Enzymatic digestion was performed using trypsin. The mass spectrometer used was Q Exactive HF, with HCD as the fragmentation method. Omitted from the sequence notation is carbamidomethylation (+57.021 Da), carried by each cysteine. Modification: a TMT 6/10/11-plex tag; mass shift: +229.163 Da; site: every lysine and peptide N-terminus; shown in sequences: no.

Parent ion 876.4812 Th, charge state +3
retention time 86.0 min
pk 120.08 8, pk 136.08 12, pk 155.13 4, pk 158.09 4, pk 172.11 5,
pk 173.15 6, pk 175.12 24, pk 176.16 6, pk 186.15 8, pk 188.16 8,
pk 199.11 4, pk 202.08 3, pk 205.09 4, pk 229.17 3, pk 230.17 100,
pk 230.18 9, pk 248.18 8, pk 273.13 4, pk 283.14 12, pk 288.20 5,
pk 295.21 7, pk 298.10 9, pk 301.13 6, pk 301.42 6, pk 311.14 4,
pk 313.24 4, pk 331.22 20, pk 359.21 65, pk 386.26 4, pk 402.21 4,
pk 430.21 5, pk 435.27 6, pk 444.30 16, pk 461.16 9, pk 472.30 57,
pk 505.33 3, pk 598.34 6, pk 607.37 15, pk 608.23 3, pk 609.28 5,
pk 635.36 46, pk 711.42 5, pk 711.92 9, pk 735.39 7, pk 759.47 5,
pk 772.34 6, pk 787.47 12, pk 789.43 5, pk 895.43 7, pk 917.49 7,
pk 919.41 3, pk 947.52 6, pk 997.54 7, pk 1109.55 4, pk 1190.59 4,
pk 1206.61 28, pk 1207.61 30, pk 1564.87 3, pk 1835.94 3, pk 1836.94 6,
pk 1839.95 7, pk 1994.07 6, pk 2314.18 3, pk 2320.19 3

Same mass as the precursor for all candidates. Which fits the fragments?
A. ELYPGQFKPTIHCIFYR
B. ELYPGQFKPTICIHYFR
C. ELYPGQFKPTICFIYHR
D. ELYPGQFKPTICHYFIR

D: ELYPGQFKPTICHYFIR.

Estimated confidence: 99%
Peaks accounted for: intact tag 230.17; b1 359.21; b2 472.30; b3 635.36; y9 13C 1207.61; y9 1206.61; y1 175.12; a1 331.22; a2 444.30; a3 607.37; int. PGQ 283.14; imm. Y 136.08; int. PGQFK 787.47; int. CHY 461.16; int. CH 298.10; imm. F 120.08; b6 917.49; y5 735.39; y6 895.43; y3 435.27; int. HY 301.13; int. PTICHY 772.34; y4 598.34; b8++ 711.42; y2 288.20; int. PTICH 609.28; int. PGQF 430.21; b5 789.43; int. YF 311.14; y1-NH3 158.09; int. PT 199.11; y8 1109.55; int. HY-CO 273.13; int. CHYF 608.23; int. FK 505.33